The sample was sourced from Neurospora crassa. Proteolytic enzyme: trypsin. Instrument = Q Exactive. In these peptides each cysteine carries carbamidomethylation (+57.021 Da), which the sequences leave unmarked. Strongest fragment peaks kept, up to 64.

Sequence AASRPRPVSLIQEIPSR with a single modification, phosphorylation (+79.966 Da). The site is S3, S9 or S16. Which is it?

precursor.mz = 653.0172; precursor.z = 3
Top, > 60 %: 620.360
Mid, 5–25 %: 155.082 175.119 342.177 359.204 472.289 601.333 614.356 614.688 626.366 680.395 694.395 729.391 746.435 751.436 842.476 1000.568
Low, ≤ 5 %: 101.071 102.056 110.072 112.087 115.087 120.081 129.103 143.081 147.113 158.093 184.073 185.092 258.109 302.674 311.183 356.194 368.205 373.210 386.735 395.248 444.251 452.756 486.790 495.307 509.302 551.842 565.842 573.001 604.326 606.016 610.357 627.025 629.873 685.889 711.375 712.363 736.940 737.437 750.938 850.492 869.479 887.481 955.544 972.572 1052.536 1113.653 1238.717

Take y13^2 at 746.435 and y11 at 1238.717: this evidence fits S3 and not S9. For y3 at 359.204, y4 at 472.289 and y5 at 601.333, S3 gives a match and placement on S16 gives none. S3 carries the modification: AAS(ph)RPRPVSLIQEIPSR.

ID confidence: 99%
Ions assigned: [(620.360, "p-H3PO4^3"), (694.395, "b13-H3PO4^2"), (472.289, "y4"), (729.391, "y6"), (359.204, "y3"), (175.119, "y1"), (342.177, "y3-NH3"), (601.333, "y5"), (746.435, "y13^2"), (842.476, "y7"), (565.842, "b11-H3PO4^2"), (712.363, "y6-NH3"), (311.183, "b6-H3PO4^2"), (452.756, "b9-H3PO4^2"), (509.302, "b10-H3PO4^2"), (629.873, "b12-H3PO4^2"), (750.938, "b14-H3PO4^2"), (115.087, "a2"), (368.205, "b4-H3PO4"), (737.437, "y13-H2O^2"), (112.087, "Imm-R-NH3"), (711.375, "y6-H2O"), (101.071, "Imm-Q"), (143.081, "b2"), (185.092, "int(PS)"), (356.194, "y6-H2O^2"), (102.056, "Imm-E"), (158.093, "y1-NH3"), (258.109, "int(QE)"), (1238.717, "y11")]